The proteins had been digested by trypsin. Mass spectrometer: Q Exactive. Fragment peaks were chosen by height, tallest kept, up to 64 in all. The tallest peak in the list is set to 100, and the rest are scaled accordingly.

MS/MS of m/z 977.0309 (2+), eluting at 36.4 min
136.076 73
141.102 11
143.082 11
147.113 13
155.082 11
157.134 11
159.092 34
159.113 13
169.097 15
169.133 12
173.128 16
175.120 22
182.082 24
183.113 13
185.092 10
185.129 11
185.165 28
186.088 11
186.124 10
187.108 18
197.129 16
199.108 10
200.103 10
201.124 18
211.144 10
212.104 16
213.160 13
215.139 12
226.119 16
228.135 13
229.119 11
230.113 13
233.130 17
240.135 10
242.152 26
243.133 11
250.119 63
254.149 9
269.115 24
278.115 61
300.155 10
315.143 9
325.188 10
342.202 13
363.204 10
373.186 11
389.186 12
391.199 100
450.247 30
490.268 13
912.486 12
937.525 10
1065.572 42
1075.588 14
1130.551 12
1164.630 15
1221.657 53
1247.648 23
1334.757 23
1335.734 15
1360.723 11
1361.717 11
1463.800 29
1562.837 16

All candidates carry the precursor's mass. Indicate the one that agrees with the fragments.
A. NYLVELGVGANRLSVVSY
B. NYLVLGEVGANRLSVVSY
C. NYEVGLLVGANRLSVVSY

A
Tally of matched b and y ions: 12 for A, 10 for B and 6 for C.

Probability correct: 99%
Ion assignments:
182.082 y(1) +Y
269.115 y(2) +S
937.525 y(8)
1065.572 y(10) +GA
1164.630 y(11) +V
1221.657 y(12) +G
1334.757 y(13) +L
1463.800 y(14) +E
1562.837 y(15) +V
278.115 b(2) +NY
391.199 b(3) +L
490.268 b(4) +V
373.186 b(3)-H2O
250.119 a(2)
363.204 a(3)
159.113 SV-CO internal
169.097 SV-H2O internal
173.128 LS-CO internal
183.113 LS-H2O internal
185.165 LV-CO internal
186.088 AN internal
187.108 SV internal
201.124 LS internal
213.160 LV internal
215.139 EL-CO internal
228.135 VGA internal
229.119 VE internal
243.133 EL internal
300.155 ELG internal
342.202 LVE internal
136.076 imm. Y